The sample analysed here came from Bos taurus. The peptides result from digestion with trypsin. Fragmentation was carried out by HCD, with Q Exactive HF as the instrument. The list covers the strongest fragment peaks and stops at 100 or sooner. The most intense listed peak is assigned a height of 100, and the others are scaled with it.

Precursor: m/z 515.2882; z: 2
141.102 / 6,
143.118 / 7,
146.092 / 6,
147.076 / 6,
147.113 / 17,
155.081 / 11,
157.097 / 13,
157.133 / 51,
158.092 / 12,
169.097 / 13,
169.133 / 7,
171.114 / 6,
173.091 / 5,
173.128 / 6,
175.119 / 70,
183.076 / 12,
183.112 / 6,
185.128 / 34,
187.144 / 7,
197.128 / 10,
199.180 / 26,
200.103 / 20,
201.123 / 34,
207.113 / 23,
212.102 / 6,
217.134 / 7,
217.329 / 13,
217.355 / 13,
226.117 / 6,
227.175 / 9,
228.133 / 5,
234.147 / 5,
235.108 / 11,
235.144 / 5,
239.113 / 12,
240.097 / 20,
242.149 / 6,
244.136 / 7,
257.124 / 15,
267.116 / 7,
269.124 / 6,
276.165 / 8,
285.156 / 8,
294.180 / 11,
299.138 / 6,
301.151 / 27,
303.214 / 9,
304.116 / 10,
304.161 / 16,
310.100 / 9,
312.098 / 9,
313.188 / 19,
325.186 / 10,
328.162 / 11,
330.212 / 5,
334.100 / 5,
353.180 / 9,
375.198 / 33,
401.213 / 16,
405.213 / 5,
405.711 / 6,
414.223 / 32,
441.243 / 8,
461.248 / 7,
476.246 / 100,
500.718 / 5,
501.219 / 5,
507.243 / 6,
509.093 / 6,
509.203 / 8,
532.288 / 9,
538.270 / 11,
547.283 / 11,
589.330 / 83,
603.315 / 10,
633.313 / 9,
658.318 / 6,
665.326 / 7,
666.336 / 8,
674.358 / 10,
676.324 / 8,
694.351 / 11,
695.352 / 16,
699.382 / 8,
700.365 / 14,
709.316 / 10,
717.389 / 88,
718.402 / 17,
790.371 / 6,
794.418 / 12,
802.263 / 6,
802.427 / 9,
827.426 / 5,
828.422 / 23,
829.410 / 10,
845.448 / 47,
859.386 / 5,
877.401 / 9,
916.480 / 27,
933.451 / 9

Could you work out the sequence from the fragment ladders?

Precursor neutral mass is 1028.562 Da (m/z 515.2882, charge state 2+).

Starting from water plus a proton (19.018), the y series reads from the C-terminus:
y1 175.119: +156.101 = R
y2 304.161: +129.042 = E
y3 375.198: +71.037 = A
y4 476.246: +101.048 = T
y5 589.330: +113.084 = L/I
y6 717.389: +128.059 = Q
y7 845.448: +128.059 = Q
y8 916.480: +71.032 = A
MH+ exceeds the last y ion by 113.09, corresponding to L/I

Reading from the N-terminal end, the b series starts at a proton (1.007):
b2 185.128: +184.121 = a gap, perhaps A + L/I
b3 313.188: +128.060 = Q
b4 441.243: +128.055 = Q

The peptide comes out as LAQQLTAER, calculated mass 1028.561 Da. The masses do not tell L from I, so that choice is not read from the ladders.

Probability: 99%
Labelled peaks: y4 at 476.246, y6 at 717.389, y5 at 589.330, y1 at 175.119, a2 at 157.133, y7 at 845.448, b2 at 185.128, y3 at 375.198, y7-H2O 2+ at 414.223, y8 at 916.480, y7-NH3 at 828.422, int(AQ) at 200.103, b3 at 313.188, y2 at 304.161, int(QQ) at 257.124, y6-NH3 at 700.365, y1-NH3 at 158.092, int(TA-H2O) at 155.081, int(AQQ) at 328.162, b4 at 441.243, y6-H2O at 699.382, int(QL) at 242.149, int(TA) at 173.091